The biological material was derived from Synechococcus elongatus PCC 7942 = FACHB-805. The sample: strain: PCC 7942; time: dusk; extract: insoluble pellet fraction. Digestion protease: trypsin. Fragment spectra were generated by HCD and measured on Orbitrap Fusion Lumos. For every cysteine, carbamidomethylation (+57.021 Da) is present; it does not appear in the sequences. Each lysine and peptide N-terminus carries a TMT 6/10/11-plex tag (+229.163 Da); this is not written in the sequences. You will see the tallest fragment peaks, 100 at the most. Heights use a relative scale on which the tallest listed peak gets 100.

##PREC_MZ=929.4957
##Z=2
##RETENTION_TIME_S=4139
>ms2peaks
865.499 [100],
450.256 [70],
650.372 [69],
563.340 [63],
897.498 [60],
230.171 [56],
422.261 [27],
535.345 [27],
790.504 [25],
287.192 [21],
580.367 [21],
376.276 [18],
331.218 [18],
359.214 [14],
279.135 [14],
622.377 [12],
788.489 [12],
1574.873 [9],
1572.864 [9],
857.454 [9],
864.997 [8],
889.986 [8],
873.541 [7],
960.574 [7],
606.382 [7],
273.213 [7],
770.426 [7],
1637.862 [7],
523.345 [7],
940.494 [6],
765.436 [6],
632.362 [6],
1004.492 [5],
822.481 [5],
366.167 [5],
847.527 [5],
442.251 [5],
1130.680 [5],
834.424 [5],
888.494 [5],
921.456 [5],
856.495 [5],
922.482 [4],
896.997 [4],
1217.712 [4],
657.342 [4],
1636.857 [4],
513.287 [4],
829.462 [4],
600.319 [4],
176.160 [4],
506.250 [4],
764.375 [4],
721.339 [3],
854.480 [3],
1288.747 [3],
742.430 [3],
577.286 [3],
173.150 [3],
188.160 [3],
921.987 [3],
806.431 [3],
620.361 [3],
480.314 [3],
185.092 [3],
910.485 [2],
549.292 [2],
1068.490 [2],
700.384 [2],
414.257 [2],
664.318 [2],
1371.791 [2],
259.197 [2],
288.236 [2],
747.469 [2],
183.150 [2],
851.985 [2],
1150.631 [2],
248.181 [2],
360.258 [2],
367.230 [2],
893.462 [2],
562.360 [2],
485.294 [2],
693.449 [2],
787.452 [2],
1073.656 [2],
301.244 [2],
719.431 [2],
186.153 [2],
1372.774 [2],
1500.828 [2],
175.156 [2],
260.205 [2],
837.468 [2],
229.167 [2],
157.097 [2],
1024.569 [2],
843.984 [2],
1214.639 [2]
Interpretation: EM(+15.99)ASGLSM(+15.99)PIGFK
Assignment confidence: 0.99
Chemical formula: C76[13C]8H138N16[15N]2O24S2 | Theoretical neutral mass: 1856.9782 Da | Backbone bonds with an ion: 12 of 12 | Source protein: Phospho-2-dehydro-3-deoxyheptonate aldolase (SEB0024, Q935X2) | Protein positions: 173-185 | Precursor neutral mass: 1856.977 Da | Stretches of unproven order: none
Annotation: 376.276 y(1); 523.345 y(2); 580.367 y(3); 693.449 y(4); 790.504 y(5); 1024.569 y(7); 359.214 b(1); 506.250 b(2); 577.286 b(3); 664.318 b(4); 721.339 b(5); 834.424 b(6); 921.456 b(7); 1068.490 b(8); 562.360 y(3)-H2O; 563.340 y(3)-NH3; 873.541 y(6)-CH4SO; 960.574 y(7)-CH4SO; 1073.656 y(8)-CH4SO; 1130.680 y(9)-CH4SO; 1217.712 y(10)-CH4SO; 1288.747 y(11)-CH4SO; 442.251 b(2)-CH4SO; 513.287 b(3)-CH4SO; 600.319 b(4)-CH4SO; 657.342 b(5)-CH4SO; 770.426 b(6)-CH4SO; 857.454 b(7)-CH4SO; 1004.492 b(8)-CH4SO; 1214.639 b(10)-CH4SO; 331.218 a(1); 549.292 a(3); 806.431 a(6); 893.462 a(7); 897.498 p-CH4SO^2; 230.171 whole tag